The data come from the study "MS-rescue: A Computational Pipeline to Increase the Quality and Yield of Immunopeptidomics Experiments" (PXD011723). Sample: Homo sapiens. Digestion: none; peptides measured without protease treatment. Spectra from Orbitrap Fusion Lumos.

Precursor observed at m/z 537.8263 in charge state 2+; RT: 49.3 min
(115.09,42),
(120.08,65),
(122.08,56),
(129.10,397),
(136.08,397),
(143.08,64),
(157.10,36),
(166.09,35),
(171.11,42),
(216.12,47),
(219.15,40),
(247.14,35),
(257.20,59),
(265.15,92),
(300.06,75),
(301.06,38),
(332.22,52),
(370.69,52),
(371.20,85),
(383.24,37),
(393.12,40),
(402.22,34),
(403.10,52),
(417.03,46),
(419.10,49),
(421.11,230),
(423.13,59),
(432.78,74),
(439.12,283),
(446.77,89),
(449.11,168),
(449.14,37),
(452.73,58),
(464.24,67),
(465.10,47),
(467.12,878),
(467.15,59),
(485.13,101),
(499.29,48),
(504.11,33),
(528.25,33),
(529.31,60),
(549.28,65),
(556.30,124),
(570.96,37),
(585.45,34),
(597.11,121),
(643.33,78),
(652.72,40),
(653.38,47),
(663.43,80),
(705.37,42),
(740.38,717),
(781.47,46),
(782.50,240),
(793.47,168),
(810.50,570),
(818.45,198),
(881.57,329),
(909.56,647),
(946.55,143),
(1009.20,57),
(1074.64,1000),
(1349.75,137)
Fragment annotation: 166.09 is y1, 265.15 is y2, 549.28 is y4, 705.37 is y6, 818.45 is y7, 946.55 is y8, 257.20 is b2, 663.43 is b6, 332.22 is b6(2+), 810.50 is b7, 909.56 is b8, 247.14 is y2-H2O, 793.47 is b7-NH3, 446.77 is b8-NH3(2+), 782.50 is a7, 881.57 is a8, 529.31 is prec-NH3(2+), 1074.64 is prec, 120.08 is Imm-F
Candidate: KKIGVHFVF
ID confidence: 99%
PTMs: none
Formula: C54H83N13O10
Calculated mass: 1073.6386 Da
Precursor error: -0.5 ppm
Explained intensity: 43%
Precursor neutral mass: 1073.638 Da
Stretches of unproven order: G4-V5